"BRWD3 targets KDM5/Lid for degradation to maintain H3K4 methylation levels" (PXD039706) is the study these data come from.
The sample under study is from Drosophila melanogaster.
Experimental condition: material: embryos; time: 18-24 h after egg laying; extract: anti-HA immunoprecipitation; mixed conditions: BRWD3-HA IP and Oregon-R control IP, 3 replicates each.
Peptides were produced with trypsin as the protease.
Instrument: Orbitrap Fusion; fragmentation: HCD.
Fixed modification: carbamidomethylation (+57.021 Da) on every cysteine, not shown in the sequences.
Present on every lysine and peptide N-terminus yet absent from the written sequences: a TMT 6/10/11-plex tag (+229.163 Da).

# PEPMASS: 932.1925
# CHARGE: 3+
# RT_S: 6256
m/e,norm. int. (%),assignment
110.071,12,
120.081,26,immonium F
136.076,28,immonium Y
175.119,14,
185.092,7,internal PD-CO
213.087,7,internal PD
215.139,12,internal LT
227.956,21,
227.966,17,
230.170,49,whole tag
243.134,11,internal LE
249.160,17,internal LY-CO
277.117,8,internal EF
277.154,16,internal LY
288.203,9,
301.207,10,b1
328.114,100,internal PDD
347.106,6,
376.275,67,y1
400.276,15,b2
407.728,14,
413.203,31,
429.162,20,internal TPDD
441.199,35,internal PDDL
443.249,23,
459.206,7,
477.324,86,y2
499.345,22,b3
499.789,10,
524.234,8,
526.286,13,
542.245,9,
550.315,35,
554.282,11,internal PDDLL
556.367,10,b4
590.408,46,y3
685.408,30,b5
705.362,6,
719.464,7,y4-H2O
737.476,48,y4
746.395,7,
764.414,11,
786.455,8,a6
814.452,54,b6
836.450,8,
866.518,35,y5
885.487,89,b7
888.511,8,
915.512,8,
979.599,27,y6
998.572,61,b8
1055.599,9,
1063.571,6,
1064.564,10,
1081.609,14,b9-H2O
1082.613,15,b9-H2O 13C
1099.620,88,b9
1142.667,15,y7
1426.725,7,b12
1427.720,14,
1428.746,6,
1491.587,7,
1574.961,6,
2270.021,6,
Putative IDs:
1. AVVGEEALTPDDLLYLEFLTK, probability 0.99
Mods: only the fixed ones; Monoisotopic mass: 2793.5458 Da; Mass error: +3.5 ppm; Bond coverage: 17 of 20; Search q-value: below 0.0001; Protein: V-type proton ATPase subunit B (Vha55, P31409); Measured neutral mass: 2793.556 Da